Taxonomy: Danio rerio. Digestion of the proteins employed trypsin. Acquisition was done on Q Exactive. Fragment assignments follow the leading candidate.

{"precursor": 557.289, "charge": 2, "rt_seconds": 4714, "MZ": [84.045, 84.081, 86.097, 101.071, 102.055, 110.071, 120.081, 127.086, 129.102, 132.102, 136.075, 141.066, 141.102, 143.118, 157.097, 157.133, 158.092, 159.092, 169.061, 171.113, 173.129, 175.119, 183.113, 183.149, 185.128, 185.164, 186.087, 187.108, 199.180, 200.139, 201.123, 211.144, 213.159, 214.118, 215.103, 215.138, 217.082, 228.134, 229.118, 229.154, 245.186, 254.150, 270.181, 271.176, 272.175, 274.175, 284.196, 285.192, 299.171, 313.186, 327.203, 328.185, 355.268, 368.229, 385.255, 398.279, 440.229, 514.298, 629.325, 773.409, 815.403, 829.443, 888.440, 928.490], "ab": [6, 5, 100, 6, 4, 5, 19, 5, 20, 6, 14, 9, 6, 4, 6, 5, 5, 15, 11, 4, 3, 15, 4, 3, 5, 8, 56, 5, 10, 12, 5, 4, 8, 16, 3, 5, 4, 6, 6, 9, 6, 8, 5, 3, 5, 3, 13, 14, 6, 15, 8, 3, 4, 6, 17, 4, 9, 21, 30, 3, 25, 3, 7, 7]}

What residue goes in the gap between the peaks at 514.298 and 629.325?
The match is aspartate (D): gap 115.027, residue mass 115.027.

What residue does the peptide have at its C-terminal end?
Arginine, R.

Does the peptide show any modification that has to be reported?
None to report.

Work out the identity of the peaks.
175.119 y1 +R, 385.255 y3 +PI, 514.298 y4 +E, 629.325 y5 +D, 815.403 y6 +W, 928.490 y7 +L, 186.087 b2 +AN, 299.171 b3 +L, 368.229 y3-NH3, 169.061 b2-NH3, 158.092 a2, 271.176 a3, 183.149 internal-PI-CO, 200.139 internal-NL-CO, 211.144 internal-PI, 228.134 internal-NL, 84.045 imm E-H2O, 86.097 imm L/I, 102.055 imm E, 159.092 imm W

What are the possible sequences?
ANLWDEPIR
Certainty: 0.99

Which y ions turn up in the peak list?
y1, y3, y4, y5, y6 and y7.

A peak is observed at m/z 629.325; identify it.
The signal at m/z 629.325 corresponds to y5, namely the last 5 residues (DEPIR), charge 1+.